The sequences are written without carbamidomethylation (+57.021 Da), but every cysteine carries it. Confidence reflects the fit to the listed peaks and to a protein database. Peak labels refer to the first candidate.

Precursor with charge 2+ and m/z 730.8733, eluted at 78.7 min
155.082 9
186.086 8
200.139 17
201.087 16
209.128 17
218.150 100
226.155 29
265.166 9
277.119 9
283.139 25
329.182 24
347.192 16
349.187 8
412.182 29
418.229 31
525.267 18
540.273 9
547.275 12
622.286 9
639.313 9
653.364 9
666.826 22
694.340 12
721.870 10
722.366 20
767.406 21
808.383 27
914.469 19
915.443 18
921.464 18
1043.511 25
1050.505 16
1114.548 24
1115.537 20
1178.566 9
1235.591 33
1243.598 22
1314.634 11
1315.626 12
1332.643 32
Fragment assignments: 218.150 y(2) +AK, 347.192 y(3) +E, 418.229 y(4) +A, 547.275 y(5) +E, 694.340 y(6) +F, 808.383 y(7) +N, 921.464 y(8) +I, 1050.505 y(9) +E, 1178.566 y(10) +Q, 1235.591 y(11) +G, 1332.643 y(12) +P, 666.826 y(12)++, 226.155 b(2) +KP, 540.273 b(5) +GQE, 653.364 b(6) +I, 767.406 b(7) +N, 914.469 b(8) +F, 1043.511 b(9) +E, 1114.548 b(10) +A, 1243.598 b(11) +E, 1314.634 b(12) +A, 200.139 y(2)-H2O, 329.182 y(3)-H2O, 1315.626 y(12)-NH3, 209.128 b(2)-NH3, 265.166 b(3)-H2O, 721.870 precursor-H2O++, 722.366 precursor-NH3++, 155.082 int. PG, 186.086 int. GQ, 201.087 int. EA, 277.119 int. FE, 283.139 int. PGQ, 412.182 int. PGQE, 525.267 int. PGQEI, 639.313 int. PGQEIN
Likeliest peptide: KPGQEINFEAEAK
Confidence: near certain, 99%
Also possible: nothing close
Modified residues: none
Monoisotopic mass: 1459.7307 Da
Precursor mass error: +0.9 ppm
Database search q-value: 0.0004
From protein: Large ribosomal subunit protein uL23 (rplW, Q1LI39)
Residues: 92-104
Species: Cupriavidus metallidurans
Precursor neutral mass: 1459.732 Da

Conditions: Derived from Cupriavidus metallidurans CH34. Conditions of this sample: medium: Tris-buffered mineral salt medium with sodium gluconate. Digestion: trypsin. Acquired on Orbitrap Exploris 480 with HCD.